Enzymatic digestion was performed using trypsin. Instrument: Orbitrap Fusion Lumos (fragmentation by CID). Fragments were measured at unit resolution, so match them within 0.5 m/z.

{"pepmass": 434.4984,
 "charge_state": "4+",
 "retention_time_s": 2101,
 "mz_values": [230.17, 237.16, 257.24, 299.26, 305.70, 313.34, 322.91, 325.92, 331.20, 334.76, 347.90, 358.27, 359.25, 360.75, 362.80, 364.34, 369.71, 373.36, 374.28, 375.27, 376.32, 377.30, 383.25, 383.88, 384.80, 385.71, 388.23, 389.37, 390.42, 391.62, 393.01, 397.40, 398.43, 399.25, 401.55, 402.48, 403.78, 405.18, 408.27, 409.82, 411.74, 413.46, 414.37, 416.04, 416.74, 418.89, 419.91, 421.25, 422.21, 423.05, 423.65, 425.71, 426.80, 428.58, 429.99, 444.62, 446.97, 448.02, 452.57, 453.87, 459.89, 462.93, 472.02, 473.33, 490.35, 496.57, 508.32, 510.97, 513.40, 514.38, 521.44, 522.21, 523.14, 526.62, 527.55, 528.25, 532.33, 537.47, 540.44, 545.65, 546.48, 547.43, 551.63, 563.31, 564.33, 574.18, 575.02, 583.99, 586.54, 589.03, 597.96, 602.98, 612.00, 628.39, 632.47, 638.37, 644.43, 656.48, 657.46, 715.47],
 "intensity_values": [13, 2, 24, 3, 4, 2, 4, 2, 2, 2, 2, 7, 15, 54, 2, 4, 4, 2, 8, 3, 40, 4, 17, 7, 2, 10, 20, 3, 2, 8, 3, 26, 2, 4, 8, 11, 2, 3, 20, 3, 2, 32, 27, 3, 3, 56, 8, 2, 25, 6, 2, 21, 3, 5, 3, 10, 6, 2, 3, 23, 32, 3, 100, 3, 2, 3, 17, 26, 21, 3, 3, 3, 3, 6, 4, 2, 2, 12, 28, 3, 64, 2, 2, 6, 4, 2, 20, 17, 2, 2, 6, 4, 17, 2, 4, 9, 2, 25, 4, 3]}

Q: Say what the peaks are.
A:
376.32  y1+
513.40  y2+
257.24  y2++
644.43  y3+
715.47  y4+
472.02  y6++
540.44  y7++
360.75  y7+++
583.99  y8++
459.89  y10+++
359.25  b1+
656.48  b4+
397.40  b5++
510.97  b7++
546.48  b8++
612.00  b9++
638.37  b4-H2O+
388.23  b5-H2O++
537.47  b8-H2O++
422.21  y5++ or y9+++
377.30  y1+ isotope
514.38  y2+ isotope
657.46  b4+ isotope

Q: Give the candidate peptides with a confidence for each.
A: [+229.1629]-ELPSHVQAMHK[+229.1629] (confidence 99%)

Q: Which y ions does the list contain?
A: y1, y2, y3, y4, y6, y7, y8 and y10.

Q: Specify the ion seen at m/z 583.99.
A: The peak at m/z 583.99 is the ion y8++, which here means the last 8 residues (SHVQAMHK), charge 2+.

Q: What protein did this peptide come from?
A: Probable helicase senataxin (SETX, Q7Z333), residues 2072 to 2082.

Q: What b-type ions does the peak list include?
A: b1, b4, b5, b7, b8 and b9.